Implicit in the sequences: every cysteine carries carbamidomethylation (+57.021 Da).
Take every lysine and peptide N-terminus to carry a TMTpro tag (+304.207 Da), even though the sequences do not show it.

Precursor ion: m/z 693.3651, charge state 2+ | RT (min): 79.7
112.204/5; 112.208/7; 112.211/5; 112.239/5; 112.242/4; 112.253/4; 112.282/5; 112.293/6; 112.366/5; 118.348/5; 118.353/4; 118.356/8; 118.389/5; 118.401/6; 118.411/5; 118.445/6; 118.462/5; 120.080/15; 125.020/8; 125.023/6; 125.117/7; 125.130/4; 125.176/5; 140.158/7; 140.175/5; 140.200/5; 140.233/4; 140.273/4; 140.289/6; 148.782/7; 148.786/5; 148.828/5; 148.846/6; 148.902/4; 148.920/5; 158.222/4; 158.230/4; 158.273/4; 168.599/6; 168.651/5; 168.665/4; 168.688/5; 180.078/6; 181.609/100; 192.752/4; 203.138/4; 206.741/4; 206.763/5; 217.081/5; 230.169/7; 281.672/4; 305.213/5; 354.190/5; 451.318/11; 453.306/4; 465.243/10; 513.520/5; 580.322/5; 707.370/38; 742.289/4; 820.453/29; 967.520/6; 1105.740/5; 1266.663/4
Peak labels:
ion	m/z
b3	707.370
b4	820.453
imm. F	120.080
b1	465.243
b5	967.520
cleaved tag	305.213
y2	203.138
Candidates, best first:
  CLELFSELA	high
Modifications: only the fixed ones
Elemental formula: C56[13C]7H101N11[15N]2O19S
Calculated mass: 1384.7233 Da
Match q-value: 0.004
Neutral mass: 1384.716 Da
Order taken from the database: L2-E3, S6-E7, L8-A9

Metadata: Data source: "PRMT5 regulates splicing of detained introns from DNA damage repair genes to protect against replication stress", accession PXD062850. The sample material stems from Homo sapiens. Conditions of this sample: material: Merkel cell carcinoma cells. The proteins underwent trypsin digestion. The instrument was Orbitrap Eclipse, and the fragmentation method was HCD.